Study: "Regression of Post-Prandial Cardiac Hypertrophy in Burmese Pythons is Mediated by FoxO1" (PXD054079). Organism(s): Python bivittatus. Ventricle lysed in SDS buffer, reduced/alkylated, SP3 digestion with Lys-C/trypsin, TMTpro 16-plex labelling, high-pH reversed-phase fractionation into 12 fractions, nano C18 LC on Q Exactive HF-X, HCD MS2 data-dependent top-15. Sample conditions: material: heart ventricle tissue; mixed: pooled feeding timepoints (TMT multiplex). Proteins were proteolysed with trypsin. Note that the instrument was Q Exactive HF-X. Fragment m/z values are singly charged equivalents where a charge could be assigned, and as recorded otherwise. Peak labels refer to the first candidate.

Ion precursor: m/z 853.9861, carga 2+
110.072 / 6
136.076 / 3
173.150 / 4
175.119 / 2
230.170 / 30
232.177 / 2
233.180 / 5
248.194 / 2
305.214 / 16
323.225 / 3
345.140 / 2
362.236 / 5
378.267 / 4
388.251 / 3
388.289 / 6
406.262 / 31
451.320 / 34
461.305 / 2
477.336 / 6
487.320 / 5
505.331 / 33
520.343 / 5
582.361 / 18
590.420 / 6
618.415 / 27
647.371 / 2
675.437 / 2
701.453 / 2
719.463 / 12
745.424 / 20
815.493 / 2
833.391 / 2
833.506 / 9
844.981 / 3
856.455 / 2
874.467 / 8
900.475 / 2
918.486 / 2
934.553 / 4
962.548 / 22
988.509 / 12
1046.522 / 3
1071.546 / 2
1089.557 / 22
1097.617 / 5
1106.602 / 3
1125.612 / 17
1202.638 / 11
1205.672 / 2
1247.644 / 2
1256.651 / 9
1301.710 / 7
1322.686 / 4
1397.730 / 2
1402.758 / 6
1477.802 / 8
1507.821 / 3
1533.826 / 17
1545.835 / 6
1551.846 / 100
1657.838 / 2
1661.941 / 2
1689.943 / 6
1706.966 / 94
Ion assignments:
mz,ion
451.320,y1
582.361,y2
745.424,y3
874.467,y4
988.509,y5
1089.557,y6
1202.638,y7
1301.710,y8
406.262,b1
505.331,b2
618.415,b3
719.463,b4
833.506,b5
962.548,b6
1125.612,b7
1256.651,b8
856.455,y4-H2O
1071.546,y6-H2O
487.320,b2-H2O
701.453,b4-H2O
815.493,b5-H2O
378.267,a1
477.336,a2
590.420,a3
934.553,a6
1097.617,a7
844.981,precursor-H2O 2+
1706.966,precursor
345.140,int(TNE)
136.076,imm. Y
305.214,whole tag
Interpretation: [TMTpro]-TVITNEYMK[TMTpro], probability 0.99
Modifications: a TMTpro tag on the N-terminus and a TMTpro tag on K9
Elemental formula: C64[13C]14H129N13[15N]4O22S
Precursor mass error: +0.4 ppm
Matched intensity: 64%
Bond coverage: 8 of 8
Residues whose order the peaks leave open: none